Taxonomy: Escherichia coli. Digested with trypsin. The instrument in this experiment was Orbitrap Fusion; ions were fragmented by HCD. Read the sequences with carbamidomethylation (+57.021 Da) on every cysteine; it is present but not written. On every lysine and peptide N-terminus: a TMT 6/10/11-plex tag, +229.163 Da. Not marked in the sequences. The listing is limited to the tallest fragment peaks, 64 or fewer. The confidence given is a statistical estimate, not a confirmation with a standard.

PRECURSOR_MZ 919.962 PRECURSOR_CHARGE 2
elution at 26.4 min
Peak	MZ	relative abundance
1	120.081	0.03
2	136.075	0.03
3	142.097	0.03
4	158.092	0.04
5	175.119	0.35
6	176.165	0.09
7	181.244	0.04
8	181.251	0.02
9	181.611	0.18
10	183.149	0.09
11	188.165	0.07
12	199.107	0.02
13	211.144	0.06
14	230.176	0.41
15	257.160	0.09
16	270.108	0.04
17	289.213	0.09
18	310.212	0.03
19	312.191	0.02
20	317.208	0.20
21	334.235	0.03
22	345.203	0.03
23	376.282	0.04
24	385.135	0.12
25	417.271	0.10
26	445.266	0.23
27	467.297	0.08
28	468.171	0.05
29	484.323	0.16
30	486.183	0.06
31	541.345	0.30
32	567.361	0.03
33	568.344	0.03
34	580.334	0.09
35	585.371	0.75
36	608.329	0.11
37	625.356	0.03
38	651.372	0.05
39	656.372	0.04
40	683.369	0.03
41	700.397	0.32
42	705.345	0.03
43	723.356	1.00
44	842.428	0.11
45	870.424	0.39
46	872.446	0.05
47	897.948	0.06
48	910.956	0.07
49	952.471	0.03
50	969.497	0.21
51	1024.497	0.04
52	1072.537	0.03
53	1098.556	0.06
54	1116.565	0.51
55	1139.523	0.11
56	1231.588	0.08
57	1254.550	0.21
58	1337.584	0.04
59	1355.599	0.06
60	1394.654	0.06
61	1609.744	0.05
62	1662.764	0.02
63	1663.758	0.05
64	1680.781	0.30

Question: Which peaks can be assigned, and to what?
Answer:
175.12  y1
484.32  y4
585.37  y5
700.40  y6
872.45  y8
969.50  y9
1116.57  y10
1231.59  y11
1394.65  y12
317.21  b1
445.27  b2
608.33  b3
723.36  b4
870.42  b5
1024.50  b7
1139.52  b8
1254.55  b9
1355.60  b10
158.09  y1-NH3
257.16  y2-NH3
467.30  y4-NH3
567.36  y5-H2O
568.34  y5-NH3
683.37  y6-NH3
952.47  y9-NH3
1098.56  y10-H2O
705.35  b4-H2O
1337.58  b10-H2O
289.21  a1
417.27  a2
580.33  a3
842.43  a5
910.96  parent-H2O²⁺
183.15  internal-PI-CO
199.11  internal-TP
211.14  internal-PI
270.11  internal-PGD
310.21  internal-PIV
312.19  internal-TPI
385.14  internal-PGDD
486.18  internal-PGDDT
120.08  immonium F
136.08  immonium Y

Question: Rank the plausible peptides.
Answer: {"SQYDFPGDDTPIVR": 0.99}

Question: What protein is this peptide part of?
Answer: Elongation factor Tu (tufA, P0A6N3), residues 159 to 172.

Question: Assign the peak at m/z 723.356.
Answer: Peak at m/z 723.356, assigned b4: the first 4 residues (SQYD), charge 1+.

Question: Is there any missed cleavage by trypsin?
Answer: The peptide contains none.